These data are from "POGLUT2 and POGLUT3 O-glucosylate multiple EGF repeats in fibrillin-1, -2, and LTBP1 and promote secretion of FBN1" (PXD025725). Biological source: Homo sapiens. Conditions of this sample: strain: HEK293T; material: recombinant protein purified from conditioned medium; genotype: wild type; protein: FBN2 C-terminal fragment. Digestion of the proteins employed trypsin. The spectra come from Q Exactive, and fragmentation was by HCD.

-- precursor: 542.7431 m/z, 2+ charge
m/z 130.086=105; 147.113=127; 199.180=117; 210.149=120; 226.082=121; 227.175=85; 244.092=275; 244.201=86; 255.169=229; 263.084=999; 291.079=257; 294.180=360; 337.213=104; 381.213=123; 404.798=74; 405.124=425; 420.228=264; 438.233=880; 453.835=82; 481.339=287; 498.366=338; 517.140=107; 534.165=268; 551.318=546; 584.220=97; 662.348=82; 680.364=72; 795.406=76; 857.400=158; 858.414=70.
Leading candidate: C[Pyro-carbamidomethyl]FNEIGSFK, 0.75
Measured neutral mass: 1083.472 Da
Assignments: 147.113 = y1 +K, 294.180 = y2 +F, 381.213 = y3 +S, 438.233 = y4 +G, 551.318 = y5 +I, 680.364 = y6 +E, 291.079 = b2 +C[Pyro-carbamidomethyl]F, 405.124 = b3 +N, 534.165 = b4 +E, 130.086 = y1-NH3, 420.228 = y4-H2O, 662.348 = y6-H2O, 517.140 = b4-NH3, 263.084 = a2, 226.082 = int. NE-H2O, 244.092 = int. NE